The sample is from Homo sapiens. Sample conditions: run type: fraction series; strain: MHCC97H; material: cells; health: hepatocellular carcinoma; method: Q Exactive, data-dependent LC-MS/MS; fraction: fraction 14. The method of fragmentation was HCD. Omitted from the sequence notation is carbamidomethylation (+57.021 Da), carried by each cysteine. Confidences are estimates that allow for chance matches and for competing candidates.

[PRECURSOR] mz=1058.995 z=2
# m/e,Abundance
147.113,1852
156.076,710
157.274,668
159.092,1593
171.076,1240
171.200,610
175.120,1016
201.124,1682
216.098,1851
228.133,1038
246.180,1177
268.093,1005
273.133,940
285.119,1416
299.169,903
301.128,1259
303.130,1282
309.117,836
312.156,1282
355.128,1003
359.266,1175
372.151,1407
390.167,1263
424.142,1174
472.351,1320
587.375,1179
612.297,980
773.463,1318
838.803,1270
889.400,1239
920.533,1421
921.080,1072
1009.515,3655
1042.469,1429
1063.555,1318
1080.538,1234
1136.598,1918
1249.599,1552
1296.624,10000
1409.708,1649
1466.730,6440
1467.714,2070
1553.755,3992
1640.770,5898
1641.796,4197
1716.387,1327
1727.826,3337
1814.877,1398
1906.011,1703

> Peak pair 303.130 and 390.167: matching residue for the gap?
The two peaks differ by 87.037; this matches serine (S), residue mass 87.032.

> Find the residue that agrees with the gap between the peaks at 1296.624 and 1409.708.
The residue mass of leucine or isoleucine (L/I) is 113.084, which matches the gap of 113.084.

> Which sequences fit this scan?
- SSQSSSSGICTDFWDLLVK - near certain, 99%

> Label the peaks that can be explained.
{"y10+": 1296.624, "y12+": 1466.730, "y14+": 1640.770, "y13+": 1553.755, "y15+": 1727.826, "y9+": 1136.598, "y1+": 147.113, "int(SQ)": 216.098, "y11+": 1409.708, "Imm-W": 159.092, "y7+": 920.533, "b3-H2O+": 285.119, "b4-H2O+": 372.151, "y16+": 1814.877, "y4+": 472.351, "y6+": 773.463, "b3+": 303.130, "b4+": 390.167, "y5+": 587.375, "y2+": 246.180, "y3+": 359.266}